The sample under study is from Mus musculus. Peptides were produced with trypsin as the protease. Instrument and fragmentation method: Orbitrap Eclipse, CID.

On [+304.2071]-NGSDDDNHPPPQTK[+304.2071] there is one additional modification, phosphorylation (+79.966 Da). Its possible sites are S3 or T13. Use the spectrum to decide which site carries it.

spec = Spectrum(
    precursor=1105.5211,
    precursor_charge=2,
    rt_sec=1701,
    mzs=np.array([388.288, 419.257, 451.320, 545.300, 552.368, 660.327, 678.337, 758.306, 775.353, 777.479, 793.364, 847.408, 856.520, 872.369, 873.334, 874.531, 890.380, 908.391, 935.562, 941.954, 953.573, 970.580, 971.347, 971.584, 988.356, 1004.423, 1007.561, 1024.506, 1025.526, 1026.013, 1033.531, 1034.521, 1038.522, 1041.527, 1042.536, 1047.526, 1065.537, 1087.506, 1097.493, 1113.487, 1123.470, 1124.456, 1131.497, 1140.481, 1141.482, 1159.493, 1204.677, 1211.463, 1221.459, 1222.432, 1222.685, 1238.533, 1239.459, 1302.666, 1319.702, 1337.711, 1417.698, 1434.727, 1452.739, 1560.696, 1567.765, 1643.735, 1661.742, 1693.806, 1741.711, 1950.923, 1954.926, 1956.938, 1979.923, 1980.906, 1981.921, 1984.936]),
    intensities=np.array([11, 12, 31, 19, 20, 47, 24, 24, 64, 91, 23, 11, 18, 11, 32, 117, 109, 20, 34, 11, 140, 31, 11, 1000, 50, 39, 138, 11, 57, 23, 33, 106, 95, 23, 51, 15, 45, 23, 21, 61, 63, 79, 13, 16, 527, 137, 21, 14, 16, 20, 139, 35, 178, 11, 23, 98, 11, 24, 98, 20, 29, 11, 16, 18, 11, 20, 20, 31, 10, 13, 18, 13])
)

S3 is the modified position, so the peptide reads [+304.2071]-NGS[+79.9663]DDDNHPPPQTK[+304.2071]. The signal assigned to y6+ at 971.584, y8+ at 1222.685 and b8+ at 1239.459 is compatible with S3 and not with T13.

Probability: 99%
Labelled peaks: 419.257 [b1+], 451.320 [y1+], 545.300 [b3-H3PO4+], 552.368 [y2+], 660.327 [b4-H3PO4+], 758.306 [b4+], 775.353 [b5-H3PO4+], 777.479 [y4+], 847.408 [y13-H3PO4++], 856.520 [y5-H2O+], 873.334 [b5+], 874.531 [y5+], 890.380 [b6-H3PO4+], 953.573 [y6-H2O+], 971.584 [y6+], 988.356 [b6+], 1004.423 [b7-H3PO4+], 1141.482 [b8-H3PO4+], 1204.677 [y8-H2O+], 1211.463 [a8+], 1221.459 [b8-H2O+], 1222.432 [b8-NH3+], 1222.685 [y8+], 1238.533 [b9-H3PO4+], 1239.459 [b8+], 1319.702 [y9-H2O+], 1337.711 [y9+], 1434.727 [y10-H2O+], 1452.739 [y10+], 1560.696 [b12-H3PO4+], 1567.765 [y11+], 1661.742 [b13-H3PO4+], 1693.806 [y13-H3PO4+], 1741.711 [b13-H2O+]